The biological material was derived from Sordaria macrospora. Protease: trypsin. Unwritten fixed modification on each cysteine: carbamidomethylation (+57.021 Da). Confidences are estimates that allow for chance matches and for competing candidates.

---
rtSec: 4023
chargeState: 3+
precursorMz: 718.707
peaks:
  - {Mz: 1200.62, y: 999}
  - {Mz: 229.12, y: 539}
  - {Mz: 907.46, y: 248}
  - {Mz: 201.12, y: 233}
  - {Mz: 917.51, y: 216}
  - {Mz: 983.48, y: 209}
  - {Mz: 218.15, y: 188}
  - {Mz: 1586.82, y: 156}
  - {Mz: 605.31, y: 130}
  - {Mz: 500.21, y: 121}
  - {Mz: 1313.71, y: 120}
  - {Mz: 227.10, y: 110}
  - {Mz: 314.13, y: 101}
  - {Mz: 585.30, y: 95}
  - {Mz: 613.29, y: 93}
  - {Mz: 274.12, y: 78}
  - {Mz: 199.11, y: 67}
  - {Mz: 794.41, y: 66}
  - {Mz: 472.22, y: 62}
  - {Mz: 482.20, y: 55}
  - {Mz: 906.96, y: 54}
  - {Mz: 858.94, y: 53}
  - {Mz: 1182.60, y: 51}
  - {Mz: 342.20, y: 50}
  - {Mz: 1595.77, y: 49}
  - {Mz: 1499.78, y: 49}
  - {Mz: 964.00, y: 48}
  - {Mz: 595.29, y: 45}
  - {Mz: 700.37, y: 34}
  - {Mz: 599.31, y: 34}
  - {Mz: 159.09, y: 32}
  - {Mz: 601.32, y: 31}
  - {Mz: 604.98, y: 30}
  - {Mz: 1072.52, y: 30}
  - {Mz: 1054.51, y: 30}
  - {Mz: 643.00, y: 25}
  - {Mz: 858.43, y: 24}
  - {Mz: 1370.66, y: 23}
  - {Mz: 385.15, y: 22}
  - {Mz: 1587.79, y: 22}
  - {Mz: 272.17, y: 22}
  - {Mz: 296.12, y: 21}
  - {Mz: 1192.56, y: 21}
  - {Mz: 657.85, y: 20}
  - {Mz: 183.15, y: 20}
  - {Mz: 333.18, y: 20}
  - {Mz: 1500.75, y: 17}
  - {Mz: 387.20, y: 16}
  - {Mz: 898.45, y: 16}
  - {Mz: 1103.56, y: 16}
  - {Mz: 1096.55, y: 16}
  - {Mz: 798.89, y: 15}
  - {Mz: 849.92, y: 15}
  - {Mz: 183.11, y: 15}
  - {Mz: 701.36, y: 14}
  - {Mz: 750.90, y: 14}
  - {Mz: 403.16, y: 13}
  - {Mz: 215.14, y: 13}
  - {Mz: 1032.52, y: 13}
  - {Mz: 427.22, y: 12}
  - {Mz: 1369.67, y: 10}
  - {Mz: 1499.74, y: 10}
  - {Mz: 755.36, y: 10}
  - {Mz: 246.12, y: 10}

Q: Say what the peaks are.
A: 218.15 = y2 +AK, 333.18 = y3 +D, 917.51 = y8, 1103.56 = y10 +AD, 1200.62 = y11 +P, 1313.71 = y12 +I, 1499.78 = y13 +W, 1586.82 = y14 +S, 858.43 = y15++ +E, 906.96 = y16++ +P, 604.98 = y16+++, 229.12 = b2 +VE, 342.20 = b3 +L, 1182.60 = y11-H2O, 849.92 = y15-NH3++, 898.45 = y16-NH3++, 201.12 = a2, 199.11 = int. PE-CO, 227.10 = int. PE, 246.12 = int. SW-CO, 274.12 = int. SW, 296.12 = int. PES-H2O, 314.13 = int. PES, 385.15 = int. ESW-H2O, 387.20 = int. SWI, 403.16 = int. ESW, 427.22 = int. LPES, 500.21 = int. PESW, 613.29 = int. PESWI, 159.09 = immonium W

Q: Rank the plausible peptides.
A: VELPESWIPADSRVEIDAK
Match probability: 99%